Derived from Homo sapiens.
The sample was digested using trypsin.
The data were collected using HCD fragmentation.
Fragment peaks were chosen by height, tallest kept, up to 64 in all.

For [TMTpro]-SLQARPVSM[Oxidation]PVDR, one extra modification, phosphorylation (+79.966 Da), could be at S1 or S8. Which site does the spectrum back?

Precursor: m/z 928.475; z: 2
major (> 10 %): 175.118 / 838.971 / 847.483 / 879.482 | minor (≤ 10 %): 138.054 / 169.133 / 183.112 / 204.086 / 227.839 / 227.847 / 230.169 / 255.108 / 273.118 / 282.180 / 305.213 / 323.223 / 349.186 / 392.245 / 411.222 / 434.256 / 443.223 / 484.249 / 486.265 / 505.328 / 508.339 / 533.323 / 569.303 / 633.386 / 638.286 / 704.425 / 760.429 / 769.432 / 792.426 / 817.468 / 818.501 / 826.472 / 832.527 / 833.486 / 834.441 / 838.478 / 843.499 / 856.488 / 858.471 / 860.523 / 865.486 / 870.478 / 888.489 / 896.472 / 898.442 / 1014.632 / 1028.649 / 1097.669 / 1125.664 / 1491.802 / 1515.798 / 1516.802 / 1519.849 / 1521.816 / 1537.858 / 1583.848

S8 carries the modification: [TMTpro]-SLQARPVS[Phospho]M[Oxidation]PVDR. Localization to S8 is in line with b1 at 392.245, b3 at 633.386 and b5 at 860.523; localization to S1 is not.

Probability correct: 0.99
Fragment ions:
m/z 175.118: y1
m/z 273.118: y2-17
m/z 305.213: whole tag
m/z 392.245: b1
m/z 486.265: y4
m/z 505.328: b2
m/z 569.303: y5-64
m/z 633.386: b3
m/z 704.425: b4
m/z 792.426: b12-98^2+
m/z 832.527: a5
m/z 843.499: b5-17
m/z 860.523: b5
m/z 879.482: precursor-98^2+
m/z 896.472: precursor-64^2+
m/z 898.442: y8-98
m/z 1125.664: b8-98
m/z 1583.848: b12-98